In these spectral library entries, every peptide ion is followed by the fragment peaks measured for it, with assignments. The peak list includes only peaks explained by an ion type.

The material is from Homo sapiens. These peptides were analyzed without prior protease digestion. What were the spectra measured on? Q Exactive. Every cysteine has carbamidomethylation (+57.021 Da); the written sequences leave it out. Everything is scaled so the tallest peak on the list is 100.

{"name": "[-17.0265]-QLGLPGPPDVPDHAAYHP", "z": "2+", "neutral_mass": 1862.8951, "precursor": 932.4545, "mz_array": [110.07, 116.07, 155.08, 235.12, 310.14, 367.23, 395.23, 409.21, 464.21, 549.30, 558.27, 563.28, 609.78, 655.28, 695.32, 792.34, 810.35, 907.40, 1006.47, 1103.49, 1121.50, 1200.54, 1315.61, 1354.62, 1372.62, 1451.67, 1469.67, 1611.79, 1720.84, 1748.83, 1863.90], "intensity_array": [11, 2, 5, 3, 2, 11, 10, 3, 8, 4, 2, 5, 5, 4, 5, 6, 2, 15, 6, 3, 3, 16, 46, 37, 18, 3, 100, 6, 4, 10, 30], "annotation": ["immonium H", "y1+", "int. PG", "y2-H2O+", "int. PPD", "a4+", "b4+", "int. PPDV", "int. PGPPD", "b6+", "y5+", "int. PGPPDV", "y11++", "int. PDHAAY", "y6+", "y7-H2O+", "y7+", "y8+", "y9+", "y10-H2O+", "y10+", "y11-H2O+", "y12+", "y13-H2O+", "y13+", "y14-H2O+", "y14+", "b16+", "a17+", "b17+", "parent+"]}
Confidence: 99%